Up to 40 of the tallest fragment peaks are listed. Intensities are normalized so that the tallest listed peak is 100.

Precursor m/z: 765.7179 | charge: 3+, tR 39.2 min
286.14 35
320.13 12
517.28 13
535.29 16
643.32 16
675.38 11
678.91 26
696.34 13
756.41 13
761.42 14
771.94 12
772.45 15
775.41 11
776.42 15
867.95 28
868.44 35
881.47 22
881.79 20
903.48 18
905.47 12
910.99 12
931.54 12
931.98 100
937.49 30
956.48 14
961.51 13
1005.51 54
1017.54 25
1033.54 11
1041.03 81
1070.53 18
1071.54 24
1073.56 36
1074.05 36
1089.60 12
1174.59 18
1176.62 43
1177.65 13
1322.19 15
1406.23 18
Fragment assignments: {"y14^2": 867.95, "y15^2 +A": 903.48, "y16^2 +G": 931.98, "y17^2 +F": 1005.51, "y18^2 +A": 1041.03, "b3 +DVA": 286.14, "b10-18": 1070.53}
Likeliest peptide: DVAFGAWDIIREDAYEVAVR (90%)
Mods: none
Explained intensity: 35%
Backbone bonds with an ion: 5 of 19
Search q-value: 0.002
Observed mass: 2294.132 Da

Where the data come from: Source species: Myxococcus xanthus. Sample details: material: cells; treatment: biotin 100 µM and cephalexin 35 µg/ml; time: 4 h; medium: 1% CTT liquid medium; extract: streptavidin enrichment of biotinylated proteins, on-bead tryptic digest. Enzymatic digestion was performed using trypsin. Precursors were fragmented using HCD; instrument: Orbitrap Exploris 480.